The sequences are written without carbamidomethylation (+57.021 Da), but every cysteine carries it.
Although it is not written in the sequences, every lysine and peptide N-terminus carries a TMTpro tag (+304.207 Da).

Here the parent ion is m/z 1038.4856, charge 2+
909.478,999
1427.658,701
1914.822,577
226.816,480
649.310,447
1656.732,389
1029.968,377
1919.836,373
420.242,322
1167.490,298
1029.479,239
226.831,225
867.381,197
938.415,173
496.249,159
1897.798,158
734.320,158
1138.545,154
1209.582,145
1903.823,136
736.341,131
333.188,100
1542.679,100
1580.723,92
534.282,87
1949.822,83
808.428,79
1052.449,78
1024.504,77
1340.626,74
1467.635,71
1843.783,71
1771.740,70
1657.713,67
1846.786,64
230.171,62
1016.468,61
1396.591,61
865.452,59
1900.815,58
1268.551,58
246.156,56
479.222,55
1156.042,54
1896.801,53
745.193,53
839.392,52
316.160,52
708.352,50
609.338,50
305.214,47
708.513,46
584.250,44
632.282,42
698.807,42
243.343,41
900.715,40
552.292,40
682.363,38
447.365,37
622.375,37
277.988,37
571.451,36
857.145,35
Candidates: {"DNDSMANDTQALYSAR": 0.99}
Modified residues: only the fixed ones
Share of listed intensity explained: 64%
Bonds covered: 14 of 15
Source protein: Uncharacterized protein (Bd3604, Q6MHE5)
Residues: 361-376
Measured neutral mass: 2074.957 Da
Residues the ladder does not order: A15-R16
Peaks accounted for: 246.156 -> y2, 333.188 -> y3, 496.249 -> y4, 609.338 -> y5, 808.428 -> y7, 909.478 -> y8, 1024.504 -> y9, 1138.545 -> y10, 1209.582 -> y11, 1340.626 -> y12, 1427.658 -> y13, 1542.679 -> y14, 1656.732 -> y15, 420.242 -> b1, 534.282 -> b2, 649.310 -> b3, 736.341 -> b4, 867.381 -> b5, 938.415 -> b6, 1052.449 -> b7, 1167.490 -> b8, 1268.551 -> b9, 1396.591 -> b10, 1467.635 -> b11, 1580.723 -> b12, 316.160 -> y3-NH3, 479.222 -> y4-NH3, 632.282 -> b3-NH3, 708.352 -> a4, 839.392 -> a5, 1029.479 -> precursor-H2O++, 1029.968 -> precursor-NH3++, 305.214 -> cleaved tag

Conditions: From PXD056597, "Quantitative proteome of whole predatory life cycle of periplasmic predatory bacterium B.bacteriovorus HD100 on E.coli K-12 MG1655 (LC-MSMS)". Sample species: Bdellovibrio bacteriovorus HD100. The proteins underwent trypsin digestion. Acquisition instrument: Orbitrap Fusion Lumos.